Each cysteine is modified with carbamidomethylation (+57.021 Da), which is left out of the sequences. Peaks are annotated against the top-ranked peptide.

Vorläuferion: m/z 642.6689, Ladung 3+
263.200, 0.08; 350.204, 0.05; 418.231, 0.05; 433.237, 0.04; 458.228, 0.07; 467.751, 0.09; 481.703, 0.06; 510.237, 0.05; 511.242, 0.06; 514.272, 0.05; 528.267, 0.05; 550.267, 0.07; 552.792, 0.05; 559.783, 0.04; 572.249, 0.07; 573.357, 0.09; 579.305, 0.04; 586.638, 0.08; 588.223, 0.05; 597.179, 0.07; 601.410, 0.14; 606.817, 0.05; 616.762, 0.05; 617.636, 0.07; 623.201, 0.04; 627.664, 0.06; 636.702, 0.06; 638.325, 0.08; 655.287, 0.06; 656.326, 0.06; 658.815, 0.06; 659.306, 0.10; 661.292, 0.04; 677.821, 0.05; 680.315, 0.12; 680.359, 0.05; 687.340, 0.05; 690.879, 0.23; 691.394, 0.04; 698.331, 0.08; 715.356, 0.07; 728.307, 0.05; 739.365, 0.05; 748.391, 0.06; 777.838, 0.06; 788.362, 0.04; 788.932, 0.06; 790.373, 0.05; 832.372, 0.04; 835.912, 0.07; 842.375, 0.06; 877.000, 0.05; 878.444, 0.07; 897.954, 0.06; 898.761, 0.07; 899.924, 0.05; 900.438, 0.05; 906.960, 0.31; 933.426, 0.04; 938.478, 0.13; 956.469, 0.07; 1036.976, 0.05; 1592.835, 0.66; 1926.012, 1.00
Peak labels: y5 at 573.36 | y8 at 938.48 | y11²⁺ at 690.88 | y12²⁺ at 748.39 | y13 at 1592.84 | y14²⁺ at 878.44 | y15²⁺ at 906.96 | y15-H2O²⁺ at 897.95
Proposed sequence: IGYPDKWKDYSALELK
Match confidence: 0.90
Other contenders: none
Mods: none
Formula: C91H136N20O26
Matched intensity: 27%
Organism: Flavobacterium johnsoniae
Stretches of unproven order: K6-K8, D9-S11, A12-K16

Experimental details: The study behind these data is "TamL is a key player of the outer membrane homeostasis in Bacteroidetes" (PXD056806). Sample source (organism): Flavobacterium johnsoniae. Experimental condition: medium: CYE medium. enzyme=trypsin. Instrument = timsTOF Pro.